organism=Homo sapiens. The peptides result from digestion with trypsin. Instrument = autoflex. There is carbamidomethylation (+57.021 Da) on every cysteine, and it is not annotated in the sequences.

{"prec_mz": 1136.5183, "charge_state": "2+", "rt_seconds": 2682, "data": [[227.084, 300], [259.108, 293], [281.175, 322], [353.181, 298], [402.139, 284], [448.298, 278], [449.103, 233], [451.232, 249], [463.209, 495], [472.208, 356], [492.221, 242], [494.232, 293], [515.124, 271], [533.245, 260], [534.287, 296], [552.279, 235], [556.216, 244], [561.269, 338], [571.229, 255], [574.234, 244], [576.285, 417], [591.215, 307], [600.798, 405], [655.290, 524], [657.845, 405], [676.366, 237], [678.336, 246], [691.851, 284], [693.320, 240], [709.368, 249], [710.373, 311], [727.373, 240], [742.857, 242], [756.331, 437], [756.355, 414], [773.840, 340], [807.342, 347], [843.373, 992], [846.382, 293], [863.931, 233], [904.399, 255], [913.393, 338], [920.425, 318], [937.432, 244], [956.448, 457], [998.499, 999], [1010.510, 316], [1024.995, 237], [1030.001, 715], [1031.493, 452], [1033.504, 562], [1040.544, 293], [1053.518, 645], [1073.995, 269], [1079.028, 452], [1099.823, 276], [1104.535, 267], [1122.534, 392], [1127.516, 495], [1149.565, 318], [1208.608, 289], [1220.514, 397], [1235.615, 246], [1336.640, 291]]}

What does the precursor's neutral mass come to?
Mass (neutral) 2271.022 Da, computed as (m/z − 1.00728) × 2.

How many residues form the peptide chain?
Length: 19 residues.

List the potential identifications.
1. QPLEQNQTIS(ph)PLSTYEESK (confidence 0.99)

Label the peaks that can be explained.
y4+ at 492.221 | y5+ at 655.290 | y6+ at 756.331 | y7+ at 843.373 | y8+ at 956.448 | y9+ at 1053.518 | y10+ at 1220.514 | y10-H3PO4+ at 1122.534 | y11-H3PO4+ at 1235.615 | y12-H3PO4+ at 1336.640 | b6-NH3+ at 693.320 | parent-H2O++ at 1127.516

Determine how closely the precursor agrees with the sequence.
theoretical_mz=1136.5227; error=-3.8 ppm.

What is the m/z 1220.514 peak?
m/z: 1220.514 | Ion: y10+ | Description: the last 10 residues (SPLSTYEESK), charge 1+

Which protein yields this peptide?
Zinc finger protein 148 (ZNF148, Q9UQR1), residues 403 to 421.